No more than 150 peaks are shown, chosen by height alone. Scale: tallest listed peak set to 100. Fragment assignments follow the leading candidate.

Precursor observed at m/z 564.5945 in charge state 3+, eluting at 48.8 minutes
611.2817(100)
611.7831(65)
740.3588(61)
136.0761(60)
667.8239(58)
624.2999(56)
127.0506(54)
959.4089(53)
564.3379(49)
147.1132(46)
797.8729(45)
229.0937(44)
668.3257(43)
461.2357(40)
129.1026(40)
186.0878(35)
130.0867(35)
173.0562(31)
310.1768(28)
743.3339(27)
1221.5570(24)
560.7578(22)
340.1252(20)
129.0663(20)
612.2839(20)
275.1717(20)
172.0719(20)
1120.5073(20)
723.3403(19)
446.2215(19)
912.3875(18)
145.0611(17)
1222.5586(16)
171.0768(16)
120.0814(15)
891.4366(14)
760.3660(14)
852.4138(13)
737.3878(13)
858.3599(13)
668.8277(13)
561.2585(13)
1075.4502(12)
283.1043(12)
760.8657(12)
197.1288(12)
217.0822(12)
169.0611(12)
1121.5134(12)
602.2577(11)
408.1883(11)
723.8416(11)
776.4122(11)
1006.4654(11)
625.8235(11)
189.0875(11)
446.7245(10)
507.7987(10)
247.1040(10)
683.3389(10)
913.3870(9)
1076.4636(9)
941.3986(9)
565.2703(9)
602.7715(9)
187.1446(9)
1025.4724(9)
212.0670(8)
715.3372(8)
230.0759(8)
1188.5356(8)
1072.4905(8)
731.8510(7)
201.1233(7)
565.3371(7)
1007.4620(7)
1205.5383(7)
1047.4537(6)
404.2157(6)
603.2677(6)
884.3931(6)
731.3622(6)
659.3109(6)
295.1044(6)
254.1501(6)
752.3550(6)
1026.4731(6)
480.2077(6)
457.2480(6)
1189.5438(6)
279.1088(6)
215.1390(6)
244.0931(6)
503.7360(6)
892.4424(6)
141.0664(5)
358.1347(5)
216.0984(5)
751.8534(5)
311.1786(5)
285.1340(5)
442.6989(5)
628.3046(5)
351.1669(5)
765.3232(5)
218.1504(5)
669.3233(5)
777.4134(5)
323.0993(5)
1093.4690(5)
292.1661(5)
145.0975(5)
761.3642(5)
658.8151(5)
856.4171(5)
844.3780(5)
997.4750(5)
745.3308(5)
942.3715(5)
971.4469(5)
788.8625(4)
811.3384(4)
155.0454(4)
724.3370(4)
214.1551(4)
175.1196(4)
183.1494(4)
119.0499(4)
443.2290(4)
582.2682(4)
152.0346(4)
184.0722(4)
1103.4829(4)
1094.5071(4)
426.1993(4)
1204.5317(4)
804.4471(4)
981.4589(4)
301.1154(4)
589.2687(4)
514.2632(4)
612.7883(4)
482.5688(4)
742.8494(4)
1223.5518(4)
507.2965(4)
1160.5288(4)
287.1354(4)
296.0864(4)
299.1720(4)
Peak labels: {"120.0814": "F immonium", "129.1026": "y1-H2O", "130.0867": "y1-NH3", "136.0761": "Y immonium", "145.0611": "a2", "147.1132": "y1", "155.0454": "b2-H2O", "173.0562": "b2", "212.0670": "b3-H2O", "230.0759": "b3", "292.1661": "y2-H2O", "299.1720": "internal GQI", "301.1154": "internal DGQ", "310.1768": "y2", "311.1786": "y2 13C", "340.1252": "b4-H2O", "358.1347": "b4", "446.2215": "y6 2+", "446.7245": "y6 2+ 13C", "457.2480": "y3", "503.7360": "y7 2+", "560.7578": "y8 2+", "561.2585": "y8 2+ 13C", "582.2682": "internal DRYF", "602.7715": "y9-NH3 2+", "603.2677": "y9-NH3 2+ 13C", "611.2817": "y9 2+", "611.7831": "y9 2+ 13C", "612.2839": "y9 2+ 13C2", "612.7883": "y9 2+ 13C3", "658.8151": "y10-H2O 2+", "659.3109": "y10-NH3 2+", "667.8239": "y10 2+", "668.3257": "y10 2+ 13C", "668.8277": "y10 2+ 13C2", "669.3233": "y10 2+ 13C3", "723.3403": "y11-NH3 2+", "723.8416": "y11-NH3 2+ 13C", "724.3370": "y11-NH3 2+ 13C2", "731.8510": "y11 2+", "751.8534": "y12-NH3 2+", "752.3550": "y12-NH3 2+ 13C", "760.3660": "y12 2+", "760.8657": "y12 2+ 13C", "761.3642": "y12 2+ 13C2", "776.4122": "y5", "777.4134": "y5 13C", "891.4366": "y6", "892.4424": "y6 13C", "1006.4654": "y7", "1007.4620": "y7 13C", "1103.4829": "y8-NH3", "1120.5073": "y8", "1121.5134": "y8 13C", "1204.5317": "y9-NH3", "1221.5570": "y9", "1222.5586": "y9 13C", "1223.5518": "y9 13C2"}
Proposed peptide: GDGQITNDDRYFYK (prob. 99%)
Elemental formula: C74H106N20O26; Precursor mass error: +1.7 ppm; From protein: Outer membrane protein (PBR_0332, D8DXY3); Protein positions: 859-872; Measured neutral mass: 1690.762 Da; Termini: one end was not made by the enzyme; Order taken from the database: G1-D2, R10-Y11

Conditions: Organism: Segatella baroniae B14. Sample conditions: strain: B14; material: cells; medium: M2-B. Protease: trypsin. Acquisition: HCD on Q Exactive HF.